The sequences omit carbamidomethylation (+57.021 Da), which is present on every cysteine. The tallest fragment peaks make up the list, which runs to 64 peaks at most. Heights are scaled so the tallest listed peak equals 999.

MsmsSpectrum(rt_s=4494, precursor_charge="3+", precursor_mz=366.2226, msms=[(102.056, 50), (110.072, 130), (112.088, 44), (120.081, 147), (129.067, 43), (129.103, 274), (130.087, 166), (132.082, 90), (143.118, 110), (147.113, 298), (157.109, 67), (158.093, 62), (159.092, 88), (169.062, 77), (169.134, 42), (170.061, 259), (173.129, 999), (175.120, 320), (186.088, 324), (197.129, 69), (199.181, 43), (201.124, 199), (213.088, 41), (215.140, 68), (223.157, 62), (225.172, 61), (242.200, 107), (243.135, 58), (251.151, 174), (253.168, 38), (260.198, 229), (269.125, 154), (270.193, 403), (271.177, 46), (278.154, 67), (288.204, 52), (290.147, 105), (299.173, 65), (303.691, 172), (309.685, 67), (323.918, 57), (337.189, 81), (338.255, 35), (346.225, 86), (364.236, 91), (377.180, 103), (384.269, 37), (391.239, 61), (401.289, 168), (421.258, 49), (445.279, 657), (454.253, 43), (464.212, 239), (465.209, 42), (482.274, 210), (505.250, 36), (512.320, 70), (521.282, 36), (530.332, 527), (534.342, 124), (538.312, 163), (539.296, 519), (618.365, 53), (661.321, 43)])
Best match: RLPDGIGQLK
Chance of being right: 99%
PTMs: none; Formula: C48H85N15O14; Calculated mass: 1095.6400 Da; Precursor error: +5.4 ppm; Bond coverage: 6 of 9; Protein: Protein scribble homolog (SCRIB, Q14160); Location: 257-266; Protein's organism: Homo sapiens
Peak annotations: [(112.088, "immonium R-NH3"), (129.103, "y1-H2O"), (130.087, "y1-NH3"), (147.113, "y1"), (175.120, "b3-H2O++"), (242.200, "a2"), (253.168, "b2-NH3"), (260.198, "y2"), (270.193, "b2"), (299.173, "internal-IGQ"), (445.279, "y4"), (482.274, "b4"), (521.282, "b5-H2O"), (539.296, "b5")]

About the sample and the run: The biological source of the sample is Homo sapiens. Sample conditions: material: colorectal tissue, microdissected cells (FFPE); clinical group: cancer. For digestion, trypsin was used. Fragmentation was carried out by HCD.